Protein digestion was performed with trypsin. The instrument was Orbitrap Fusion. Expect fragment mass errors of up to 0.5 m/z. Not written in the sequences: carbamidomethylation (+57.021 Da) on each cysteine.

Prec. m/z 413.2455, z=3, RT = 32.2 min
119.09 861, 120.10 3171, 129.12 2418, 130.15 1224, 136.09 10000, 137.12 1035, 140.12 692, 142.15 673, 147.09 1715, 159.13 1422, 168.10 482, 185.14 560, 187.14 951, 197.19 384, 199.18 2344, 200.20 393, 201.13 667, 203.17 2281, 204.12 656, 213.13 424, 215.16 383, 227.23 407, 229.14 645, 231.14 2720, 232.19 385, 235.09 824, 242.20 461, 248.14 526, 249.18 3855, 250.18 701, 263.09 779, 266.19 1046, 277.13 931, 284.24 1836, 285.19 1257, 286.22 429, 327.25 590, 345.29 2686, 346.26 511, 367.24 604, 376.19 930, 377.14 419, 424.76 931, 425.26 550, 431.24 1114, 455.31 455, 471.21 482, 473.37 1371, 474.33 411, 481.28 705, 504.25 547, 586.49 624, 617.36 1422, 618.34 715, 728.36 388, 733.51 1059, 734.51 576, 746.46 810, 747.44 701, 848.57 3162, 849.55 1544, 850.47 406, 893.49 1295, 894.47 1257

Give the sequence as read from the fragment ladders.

The precursor's neutral mass is 1236.715 Da, given m/z 413.2455 and charge 3+.

y ladder, starting at 19.018 for water plus a proton, read from the C-terminus:
y1 147.09: +128.07 = K/Q
y2 248.14: +101.05 = T
y3 345.29: +97.15 = P
y4 473.37: +128.08 = K/Q
y5 586.49: +113.12 = L/I
y6 733.51: +147.02 = F
y7 848.57: +115.06 = D
Interval from the last y ion to the full peptide (MH+): 389.15 = a gap, left open

Stepping through the b ions from the N-terminus, beginning from a proton (1.007):
b2 277.13: +276.12 = a mass that would fit E + F, or E + M(+15.99), or L/I + Y
b? 893.49: +616.36 = a gap, left open
Interval from the last b ion to the full peptide (MH+ less H2O): 326.22 = maybe Y + Y

From b 277.13, y 848.57 and the neutral mass: 113.03 = L/I

So far the sequence reads [gap 276.12]LDFL(K/Q)PT(K/Q), with masses in place of the unread parts. Each L may be isoleucine.

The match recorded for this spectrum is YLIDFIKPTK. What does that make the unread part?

276.12 = YL (calculated 276.147)
Total: 1236.712 Da calculated, 1236.715 Da from the precursor.

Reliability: 99%
Fragment matches:
immonium Y	136.09
a2+	249.18
immonium F	120.10
y7+	848.57
y2-NH3+	231.14
y3+	345.29
y1-H2O+	129.12
y1+	147.09
y7+ isotope	849.55
y4+	473.37
b7+	893.49
y6+	733.51
b2+	277.13
y7++	424.76
y8++	481.28
y5+	586.49
y6++	367.24
y6+ isotope	734.51
y2+	248.14
y4-H2O+	455.31
y4+ isotope	474.33